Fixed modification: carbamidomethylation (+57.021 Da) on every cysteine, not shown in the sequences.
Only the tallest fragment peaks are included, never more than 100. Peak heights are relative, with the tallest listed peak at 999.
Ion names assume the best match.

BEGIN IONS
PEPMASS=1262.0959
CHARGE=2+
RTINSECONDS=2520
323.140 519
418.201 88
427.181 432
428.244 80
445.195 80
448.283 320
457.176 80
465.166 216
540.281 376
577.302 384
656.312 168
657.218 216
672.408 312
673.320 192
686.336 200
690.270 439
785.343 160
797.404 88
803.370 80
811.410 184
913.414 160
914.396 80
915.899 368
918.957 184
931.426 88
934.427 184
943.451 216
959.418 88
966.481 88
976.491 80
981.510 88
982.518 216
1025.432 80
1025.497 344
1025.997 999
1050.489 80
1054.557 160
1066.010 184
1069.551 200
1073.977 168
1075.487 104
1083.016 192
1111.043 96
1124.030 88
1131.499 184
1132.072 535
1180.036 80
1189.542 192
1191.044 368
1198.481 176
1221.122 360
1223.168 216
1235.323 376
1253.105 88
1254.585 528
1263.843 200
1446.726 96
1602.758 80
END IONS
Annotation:
540.281 → y4
811.410 → y6
981.510 → y8
1025.497 → y17++
1083.016 → y18++
690.270 → b6
803.370 → b7
931.426 → b8
1073.977 → b18++
966.481 → y16-NH3++
457.176 → b4-NH3
785.343 → b7-H2O
913.414 → b8-H2O
914.396 → b8-NH3
1131.499 → b10-H2O
1180.036 → b20-H2O++
1253.105 → parent-H2O++
Potential peptides:
* MNIDTDLQFAYTEGIRDYMVK | 90%
Molecular formula: C111H171N27O36S2
Calculated monoisotopic mass: 2522.1821 Da
Intensity explained: 23%
Backbone bonds with an ion: 9 of 20
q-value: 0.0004
Neutral mass: 2522.177 Da
Order taken from the database: M1-I3, T5-D6, F9-E13, G14-I15, R16-D17, M19-K21

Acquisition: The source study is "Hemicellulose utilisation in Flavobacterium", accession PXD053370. The biological material was derived from Flavobacterium sp. F52. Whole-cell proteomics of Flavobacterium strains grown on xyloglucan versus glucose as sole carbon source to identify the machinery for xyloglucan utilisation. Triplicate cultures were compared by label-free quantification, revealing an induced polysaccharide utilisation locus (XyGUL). Sample conditions: material: whole cells; medium: minimal A medium with glucose. The peptides come from proteins digested with trypsin. Acquired on Orbitrap Fusion.